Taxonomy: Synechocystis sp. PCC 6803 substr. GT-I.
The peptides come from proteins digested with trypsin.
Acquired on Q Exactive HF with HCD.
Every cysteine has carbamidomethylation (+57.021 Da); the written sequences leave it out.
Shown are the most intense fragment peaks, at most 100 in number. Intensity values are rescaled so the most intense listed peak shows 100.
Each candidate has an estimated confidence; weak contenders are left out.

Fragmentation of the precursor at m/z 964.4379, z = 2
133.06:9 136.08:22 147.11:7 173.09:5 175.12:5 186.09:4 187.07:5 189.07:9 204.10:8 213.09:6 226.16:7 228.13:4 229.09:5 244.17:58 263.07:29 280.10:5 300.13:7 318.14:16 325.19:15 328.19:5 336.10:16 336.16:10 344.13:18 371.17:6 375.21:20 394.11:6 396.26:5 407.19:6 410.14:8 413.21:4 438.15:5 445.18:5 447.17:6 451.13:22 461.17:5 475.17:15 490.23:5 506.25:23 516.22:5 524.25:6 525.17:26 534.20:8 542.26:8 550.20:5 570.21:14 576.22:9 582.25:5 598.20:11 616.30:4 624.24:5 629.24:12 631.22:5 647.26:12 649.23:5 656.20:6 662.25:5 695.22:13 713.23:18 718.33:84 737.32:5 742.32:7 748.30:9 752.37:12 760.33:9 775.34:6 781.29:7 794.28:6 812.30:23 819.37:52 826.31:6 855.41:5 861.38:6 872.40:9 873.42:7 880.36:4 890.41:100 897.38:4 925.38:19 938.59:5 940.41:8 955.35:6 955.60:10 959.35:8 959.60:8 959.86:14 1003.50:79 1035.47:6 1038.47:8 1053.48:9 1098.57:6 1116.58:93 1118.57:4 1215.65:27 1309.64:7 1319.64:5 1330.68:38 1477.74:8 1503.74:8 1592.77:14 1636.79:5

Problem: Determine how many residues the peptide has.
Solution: A total of 17 residues.

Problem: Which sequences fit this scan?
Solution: {"GMM[Oxidation]DFDVLIATPDMMPK": "probable, 95%"}

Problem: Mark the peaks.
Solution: 890.41: y8, 1116.58: y10, 718.33: y6, 1003.50: y9, 244.17: y2, 819.37: y7, 1330.68: y12, 263.07: internal-M[Oxidation]D, 1215.65: y11, 525.17: internal-M[Oxidation]DFD, 506.25: y4, 812.30: b7, 451.13: b4, 375.21: y3, 925.38: b8, 344.13: internal-PDM, 713.23: b6, 336.10: b3, 475.17: internal-PDMM, 570.21: a5, 1592.77: y14, 695.22: b6-H2O, 598.20: b5, 748.30: b7-CH4SO, 189.07: b2, 872.40: y8-H2O, 534.20: b5-CH4SO, 1477.74: y13, 410.14: internal-M[Oxidation]DF, 1038.47: b9, 226.16: y2-H2O, 147.11: y1, 1098.57: y10-H2O, 394.11: internal-MM[Oxidation]D, 213.09: internal-PD, 861.38: b8-CH4SO, 649.23: b6-CH4SO, 445.18: internal-TPDM, 328.19: internal-DVL, 173.09: internal-AT, 897.38: a8

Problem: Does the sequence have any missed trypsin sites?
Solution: No missed cleavages.

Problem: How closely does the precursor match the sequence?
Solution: The calculated value is m/z 964.4373, and the resulting error is +0.7 ppm.

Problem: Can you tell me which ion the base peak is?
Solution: m/z 890.41 is y8: the last 8 residues (ATPDMMPK), charge 1+.